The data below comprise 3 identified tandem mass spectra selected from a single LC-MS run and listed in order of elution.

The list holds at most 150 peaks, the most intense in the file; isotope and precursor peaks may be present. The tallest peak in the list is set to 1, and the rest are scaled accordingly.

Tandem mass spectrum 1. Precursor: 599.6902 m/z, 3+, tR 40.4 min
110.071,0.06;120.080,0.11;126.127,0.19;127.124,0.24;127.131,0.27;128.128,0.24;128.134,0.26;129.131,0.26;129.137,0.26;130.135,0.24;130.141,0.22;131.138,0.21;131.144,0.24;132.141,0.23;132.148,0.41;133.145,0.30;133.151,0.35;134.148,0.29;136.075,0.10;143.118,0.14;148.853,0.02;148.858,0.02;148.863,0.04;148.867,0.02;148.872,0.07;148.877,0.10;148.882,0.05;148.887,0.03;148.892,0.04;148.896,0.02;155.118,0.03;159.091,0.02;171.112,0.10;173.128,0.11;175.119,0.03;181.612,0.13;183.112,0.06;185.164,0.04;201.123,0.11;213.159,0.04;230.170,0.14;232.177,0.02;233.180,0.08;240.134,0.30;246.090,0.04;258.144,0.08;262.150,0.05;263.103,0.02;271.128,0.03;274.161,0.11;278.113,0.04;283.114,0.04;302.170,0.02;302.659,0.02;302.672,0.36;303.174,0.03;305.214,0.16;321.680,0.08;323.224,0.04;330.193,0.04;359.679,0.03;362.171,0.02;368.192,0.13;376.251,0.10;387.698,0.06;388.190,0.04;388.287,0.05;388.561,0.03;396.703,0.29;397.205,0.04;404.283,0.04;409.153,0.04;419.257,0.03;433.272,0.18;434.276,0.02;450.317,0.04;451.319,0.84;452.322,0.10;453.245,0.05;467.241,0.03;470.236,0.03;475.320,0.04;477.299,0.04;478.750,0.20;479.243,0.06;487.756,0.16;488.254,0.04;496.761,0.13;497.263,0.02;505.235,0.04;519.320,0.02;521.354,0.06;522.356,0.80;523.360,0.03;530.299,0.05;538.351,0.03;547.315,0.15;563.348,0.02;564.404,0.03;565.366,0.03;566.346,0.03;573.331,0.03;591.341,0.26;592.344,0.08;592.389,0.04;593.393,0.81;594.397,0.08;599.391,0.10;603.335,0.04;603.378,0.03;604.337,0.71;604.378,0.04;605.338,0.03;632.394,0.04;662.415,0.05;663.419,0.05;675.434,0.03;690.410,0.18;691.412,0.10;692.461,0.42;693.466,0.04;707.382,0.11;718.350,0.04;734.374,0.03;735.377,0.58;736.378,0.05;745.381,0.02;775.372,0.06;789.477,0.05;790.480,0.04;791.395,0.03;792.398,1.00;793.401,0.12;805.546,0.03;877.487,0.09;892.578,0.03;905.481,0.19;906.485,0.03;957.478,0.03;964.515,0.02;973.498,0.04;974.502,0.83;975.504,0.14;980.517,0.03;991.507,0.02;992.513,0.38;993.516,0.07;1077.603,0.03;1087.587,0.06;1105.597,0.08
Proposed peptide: [TMTpro]-QNGMGLSIVAAK[TMTpro]
Match confidence: 99%
Other candidates: none found
Ions assigned: 451.319: y1, 522.356: y2, 593.393: y3, 692.461: y4, 805.546: y5, 892.578: y6, 433.272: b1, 547.315: b2, 604.337: b3, 735.377: b4, 792.398: b5, 905.481: b6, 992.513: b7, 1105.597: b8, 675.434: y4-NH3, 718.350: b4-NH3, 775.372: b5-NH3, 974.502: b7-H2O, 1087.587: b8-H2O, 519.320: a2, 707.382: a4, 877.487: a6, 964.515: a7, 1077.603: a8, 143.118: internal GL-CO, 171.112: internal GL, 173.128: internal LS-CO, 183.112: internal LS-H2O, 185.164: internal IV-CO, 201.123: internal LS, 213.159: internal IV, 240.134: internal GLS-H2O, 246.090: internal GMG, 258.144: internal GLS, 305.214: cleaved tag, 126.127: reporter ion, 127.124: reporter ion, 127.131: reporter ion, 128.128: reporter ion, 128.134: reporter ion, 129.131: reporter ion, 129.137: reporter ion, 130.135: reporter ion, 130.141: reporter ion, 131.138: reporter ion, 131.144: reporter ion, 132.141: reporter ion, 132.148: reporter ion, 133.145: reporter ion, 133.151: reporter ion, 134.148: reporter ion, 434.276: b1 isotope, 452.322: y1 isotope, 523.360: y2 isotope, 594.397: y3 isotope, 605.338: b3 isotope, 693.466: y4 isotope, 736.378: b4 isotope, 793.401: b5 isotope, 906.485: b6 isotope, 975.504: b7-H2O isotope, 993.516: b7 isotope

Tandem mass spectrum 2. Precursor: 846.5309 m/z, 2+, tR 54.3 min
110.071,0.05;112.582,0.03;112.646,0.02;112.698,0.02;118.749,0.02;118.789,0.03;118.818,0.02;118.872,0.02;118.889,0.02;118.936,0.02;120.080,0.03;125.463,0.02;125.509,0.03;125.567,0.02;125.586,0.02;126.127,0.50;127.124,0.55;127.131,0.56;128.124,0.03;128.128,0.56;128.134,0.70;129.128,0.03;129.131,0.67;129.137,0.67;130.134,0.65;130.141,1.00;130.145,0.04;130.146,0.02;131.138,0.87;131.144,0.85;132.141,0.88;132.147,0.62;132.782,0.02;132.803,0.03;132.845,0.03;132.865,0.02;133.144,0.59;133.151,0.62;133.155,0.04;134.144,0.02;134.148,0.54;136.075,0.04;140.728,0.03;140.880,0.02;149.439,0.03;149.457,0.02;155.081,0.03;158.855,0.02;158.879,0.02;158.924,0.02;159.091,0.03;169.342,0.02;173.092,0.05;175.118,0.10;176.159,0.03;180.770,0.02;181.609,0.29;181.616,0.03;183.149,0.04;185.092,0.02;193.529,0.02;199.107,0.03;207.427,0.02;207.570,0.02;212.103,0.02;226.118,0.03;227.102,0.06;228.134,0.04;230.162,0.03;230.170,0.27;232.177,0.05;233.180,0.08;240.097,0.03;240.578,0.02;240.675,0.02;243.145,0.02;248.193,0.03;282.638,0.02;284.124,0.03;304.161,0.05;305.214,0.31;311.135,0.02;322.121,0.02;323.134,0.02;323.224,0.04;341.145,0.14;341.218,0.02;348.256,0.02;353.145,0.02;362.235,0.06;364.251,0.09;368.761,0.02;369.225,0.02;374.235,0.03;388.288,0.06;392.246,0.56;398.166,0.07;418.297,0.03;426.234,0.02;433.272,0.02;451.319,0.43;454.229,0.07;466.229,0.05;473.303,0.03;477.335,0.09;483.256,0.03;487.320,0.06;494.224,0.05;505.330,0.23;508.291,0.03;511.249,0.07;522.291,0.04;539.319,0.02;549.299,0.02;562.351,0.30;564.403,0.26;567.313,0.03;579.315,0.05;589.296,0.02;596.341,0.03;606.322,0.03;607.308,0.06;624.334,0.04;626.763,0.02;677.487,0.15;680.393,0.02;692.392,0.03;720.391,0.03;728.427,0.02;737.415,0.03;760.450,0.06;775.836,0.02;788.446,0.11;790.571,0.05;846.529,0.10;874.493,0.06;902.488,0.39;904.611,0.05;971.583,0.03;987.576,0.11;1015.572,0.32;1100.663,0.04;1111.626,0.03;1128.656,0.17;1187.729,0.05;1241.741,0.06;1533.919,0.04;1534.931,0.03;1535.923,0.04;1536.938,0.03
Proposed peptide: [TMTpro]-SLGPENLLLK[TMTpro]
Match confidence: 99%
Other candidates: none found
Ions assigned: 451.319: y1, 564.403: y2, 677.487: y3, 790.571: y4, 904.611: y5, 1187.729: y8, 392.246: b1, 505.330: b2, 562.351: b3, 788.446: b5, 902.488: b6, 1015.572: b7, 1128.656: b8, 1241.741: b9, 487.320: b2-H2O, 1111.626: b8-NH3, 364.251: a1, 477.335: a2, 760.450: a5, 874.493: a6, 987.576: a7, 1100.663: a8, 846.529: parent++, 155.081: internal GP, 199.107: internal PE-CO, 227.102: internal PE, 228.134: internal NL, 284.124: internal GPE, 323.134: internal PEN-H2O, 341.145: internal PEN, 341.218: internal NLL, 398.166: internal GPEN, 454.229: internal PENL, 567.313: internal PENLL, 680.393: internal PENLLL, 305.214: cleaved tag, 126.127: reporter ion, 127.124: reporter ion, 127.131: reporter ion, 128.124: reporter ion, 128.128: reporter ion, 128.134: reporter ion, 129.128: reporter ion, 129.131: reporter ion, 129.137: reporter ion, 130.134: reporter ion, 130.141: reporter ion, 130.145: reporter ion, 130.146: reporter ion, 131.138: reporter ion, 131.144: reporter ion, 132.141: reporter ion, 132.147: reporter ion, 133.144: reporter ion, 133.151: reporter ion, 133.155: reporter ion, 134.144: reporter ion, 134.148: reporter ion

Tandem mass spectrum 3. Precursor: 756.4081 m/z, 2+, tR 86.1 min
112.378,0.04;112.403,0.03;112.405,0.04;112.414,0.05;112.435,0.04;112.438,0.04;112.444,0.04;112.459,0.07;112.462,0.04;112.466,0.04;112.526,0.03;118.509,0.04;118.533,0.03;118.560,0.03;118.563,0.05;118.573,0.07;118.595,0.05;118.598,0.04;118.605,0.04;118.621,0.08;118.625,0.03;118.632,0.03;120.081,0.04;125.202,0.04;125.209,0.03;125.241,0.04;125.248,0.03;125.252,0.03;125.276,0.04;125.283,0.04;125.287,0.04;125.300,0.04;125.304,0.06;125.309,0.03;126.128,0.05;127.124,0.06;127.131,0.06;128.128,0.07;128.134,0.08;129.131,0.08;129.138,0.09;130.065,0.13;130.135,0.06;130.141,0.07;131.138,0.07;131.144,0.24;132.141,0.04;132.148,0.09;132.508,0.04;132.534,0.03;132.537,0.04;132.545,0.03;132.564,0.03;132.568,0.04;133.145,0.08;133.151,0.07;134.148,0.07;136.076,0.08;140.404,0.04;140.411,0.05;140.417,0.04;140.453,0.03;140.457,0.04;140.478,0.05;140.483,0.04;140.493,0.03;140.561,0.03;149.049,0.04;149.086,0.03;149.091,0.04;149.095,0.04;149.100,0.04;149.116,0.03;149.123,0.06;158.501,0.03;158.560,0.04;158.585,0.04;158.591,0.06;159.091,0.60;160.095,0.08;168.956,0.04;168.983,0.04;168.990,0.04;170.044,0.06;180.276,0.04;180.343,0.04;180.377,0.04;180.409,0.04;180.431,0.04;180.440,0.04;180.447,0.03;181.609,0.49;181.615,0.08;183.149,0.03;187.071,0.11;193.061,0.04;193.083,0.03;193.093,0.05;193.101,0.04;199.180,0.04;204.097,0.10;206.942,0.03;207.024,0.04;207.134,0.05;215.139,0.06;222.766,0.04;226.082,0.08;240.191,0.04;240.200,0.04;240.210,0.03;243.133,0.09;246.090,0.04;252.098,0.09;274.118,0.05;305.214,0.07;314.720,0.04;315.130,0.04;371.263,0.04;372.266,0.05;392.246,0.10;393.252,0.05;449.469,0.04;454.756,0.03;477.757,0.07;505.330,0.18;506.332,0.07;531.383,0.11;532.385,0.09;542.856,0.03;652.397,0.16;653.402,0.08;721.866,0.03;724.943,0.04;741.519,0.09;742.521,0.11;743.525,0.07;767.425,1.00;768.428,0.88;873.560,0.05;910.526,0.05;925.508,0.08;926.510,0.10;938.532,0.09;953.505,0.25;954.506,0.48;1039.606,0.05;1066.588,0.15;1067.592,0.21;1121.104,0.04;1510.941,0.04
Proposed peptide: [TMTpro]-SLFDWLLENA
Match confidence: 99%
Other candidates: none found
Ions assigned: 204.097: y2, 392.246: b1, 505.330: b2, 652.397: b3, 767.425: b4, 953.505: b5, 1066.588: b6, 187.071: y2-NH3, 315.130: y3-H2O, 925.508: a5, 120.081: imm(F), 159.091: imm(W), 305.214: cleaved tag, 126.128: reporter ion, 127.124: reporter ion, 127.131: reporter ion, 128.128: reporter ion, 128.134: reporter ion, 129.131: reporter ion, 129.138: reporter ion, 130.135: reporter ion, 130.141: reporter ion, 131.138: reporter ion, 131.144: reporter ion, 132.141: reporter ion, 132.148: reporter ion, 133.145: reporter ion, 133.151: reporter ion, 134.148: reporter ion, 160.095: imm(W) isotope, 393.252: b1 isotope, 506.332: b2 isotope, 653.402: b3 isotope, 768.428: b4 isotope

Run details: organism=Homo sapiens. Recorded for this sample: material: Merkel cell carcinoma cells. Protease used: trypsin. Which instrument and fragmentation? Orbitrap Eclipse and HCD.